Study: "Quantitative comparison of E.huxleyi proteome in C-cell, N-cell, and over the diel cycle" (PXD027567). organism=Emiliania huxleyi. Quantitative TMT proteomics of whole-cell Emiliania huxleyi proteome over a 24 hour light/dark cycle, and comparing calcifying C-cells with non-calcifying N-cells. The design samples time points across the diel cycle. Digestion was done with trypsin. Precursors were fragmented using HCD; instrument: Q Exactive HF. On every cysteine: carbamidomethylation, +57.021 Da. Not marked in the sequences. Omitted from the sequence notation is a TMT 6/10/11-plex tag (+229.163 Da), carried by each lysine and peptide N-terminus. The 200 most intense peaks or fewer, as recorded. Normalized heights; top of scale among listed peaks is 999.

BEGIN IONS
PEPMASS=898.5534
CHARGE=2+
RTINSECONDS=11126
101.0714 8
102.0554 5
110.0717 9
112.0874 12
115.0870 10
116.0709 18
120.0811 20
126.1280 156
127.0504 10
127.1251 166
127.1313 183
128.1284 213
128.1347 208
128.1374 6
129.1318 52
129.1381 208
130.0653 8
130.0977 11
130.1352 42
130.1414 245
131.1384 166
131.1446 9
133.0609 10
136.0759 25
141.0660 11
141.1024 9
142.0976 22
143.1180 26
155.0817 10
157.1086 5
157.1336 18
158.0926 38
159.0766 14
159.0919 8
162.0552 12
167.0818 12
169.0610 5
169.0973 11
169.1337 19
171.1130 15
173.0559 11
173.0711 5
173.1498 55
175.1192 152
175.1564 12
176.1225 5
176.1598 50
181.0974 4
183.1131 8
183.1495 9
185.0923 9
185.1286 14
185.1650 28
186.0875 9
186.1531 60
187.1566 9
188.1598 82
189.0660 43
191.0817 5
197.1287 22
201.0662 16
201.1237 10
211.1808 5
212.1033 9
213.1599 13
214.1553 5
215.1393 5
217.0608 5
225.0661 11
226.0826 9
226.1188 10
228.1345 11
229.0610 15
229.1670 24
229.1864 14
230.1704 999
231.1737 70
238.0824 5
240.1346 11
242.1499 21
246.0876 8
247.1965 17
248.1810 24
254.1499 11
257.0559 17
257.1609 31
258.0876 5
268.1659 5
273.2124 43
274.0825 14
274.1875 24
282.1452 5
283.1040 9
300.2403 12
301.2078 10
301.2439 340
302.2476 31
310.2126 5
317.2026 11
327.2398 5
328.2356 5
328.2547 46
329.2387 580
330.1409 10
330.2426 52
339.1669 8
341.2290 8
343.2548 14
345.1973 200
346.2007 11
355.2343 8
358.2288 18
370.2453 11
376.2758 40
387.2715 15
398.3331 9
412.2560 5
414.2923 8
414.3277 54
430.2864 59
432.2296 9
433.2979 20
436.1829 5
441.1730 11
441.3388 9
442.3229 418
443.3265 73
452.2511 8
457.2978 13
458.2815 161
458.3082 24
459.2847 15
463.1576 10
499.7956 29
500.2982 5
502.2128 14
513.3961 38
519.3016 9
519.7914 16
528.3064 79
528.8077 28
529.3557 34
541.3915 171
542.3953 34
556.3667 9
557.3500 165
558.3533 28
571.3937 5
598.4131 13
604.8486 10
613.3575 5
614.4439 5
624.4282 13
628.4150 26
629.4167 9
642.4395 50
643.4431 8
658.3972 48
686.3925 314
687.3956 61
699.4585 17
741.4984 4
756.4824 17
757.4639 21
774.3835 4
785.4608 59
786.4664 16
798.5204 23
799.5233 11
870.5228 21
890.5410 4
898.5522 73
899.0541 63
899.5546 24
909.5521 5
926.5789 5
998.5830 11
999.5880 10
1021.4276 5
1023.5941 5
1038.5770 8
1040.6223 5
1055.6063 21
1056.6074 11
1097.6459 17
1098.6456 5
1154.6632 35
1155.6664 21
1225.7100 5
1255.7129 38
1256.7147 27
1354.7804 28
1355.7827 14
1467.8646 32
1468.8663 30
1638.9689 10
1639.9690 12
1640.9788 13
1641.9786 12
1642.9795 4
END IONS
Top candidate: VLVTGGNQGLGLAIVR
Est. probability: 99%
Mods: only the fixed ones; Bonds covered: 15 of 15; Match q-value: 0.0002; Residues whose order the peaks leave open: none
What each peak is: tag ion = 230.17 | b1 = 329.24 | b2 = 442.32 | a1 = 301.24 | tag reporter = 130.14 | tag reporter = 128.13 | tag reporter = 128.13 | tag reporter = 129.14 | tag reporter = 127.13 | b3 = 541.39 | tag reporter = 131.14 | tag reporter = 127.13 | tag reporter = 126.13 | y1 = 175.12 | b2 M+1 = 443.33 | precursor++ = 898.55 | tag ion M+1 = 231.17 | precursor++ M+1 = 899.05 | a2 = 414.33 | b1 M+1 = 330.24 | tag reporter = 129.13 | b4 = 642.44 | tag reporter = 130.14 | a3 = 513.40 | y1-NH3 = 158.09 | y13 = 1255.71 | y12 = 1154.66 | b3 M+1 = 542.40 | y15 = 1467.86 | y2-NH3 = 257.16 | a1 M+1 = 302.25 | y15 M+1 = 1468.87 | y14 = 1354.78 | internal LV-CO = 185.17 | y13 M+1 = 1256.71 | y6 = 628.42 | internal GL-CO = 143.12 | precursor++ M+2 = 899.55 | y2 = 274.19 | y4 = 458.31 | y8 = 798.52 | b9 = 1055.61 | b7 = 870.52 | internal GLA = 242.15 | y12 M+1 = 1155.67 | internal LA-CO = 157.13 | b5 = 699.46 | y11 = 1097.65 | b6 = 756.48 | internal GL = 171.11 | y3 = 387.27 | internal LA = 185.13 | internal TG = 159.08 | y14 M+1 = 1355.78 | b4-H2O = 624.43 | internal LV = 213.16 | immonium R-NH3 = 112.09 | internal GLG = 228.13 | b9 M+1 = 1056.61 | b8 = 998.58 | y8 M+1 = 799.52 | internal TG-H2O = 141.07 | y3-NH3 = 370.25 | internal TGGN = 330.14 | internal VT = 201.12 | b8 M+1 = 999.59 | y6 M+1 = 629.42 | internal QG = 186.09 | tag reporter = 131.14 | internal LGLA = 355.23 | immonium Q = 101.07 | b9-NH3 = 1038.58 | internal VT-H2O = 183.11 | b4 M+1 = 643.44 | tag reporter = 128.14 | y11 M+1 = 1098.65 | y1 M+1 = 176.12 | y10 = 1040.62 | y9 = 926.58 | y5 = 571.39 | a4 = 614.44 | y9-NH3 = 909.55 | b11 = 1225.71 | y1-H2O = 157.11 | y10-NH3 = 1023.59 | y7 = 741.50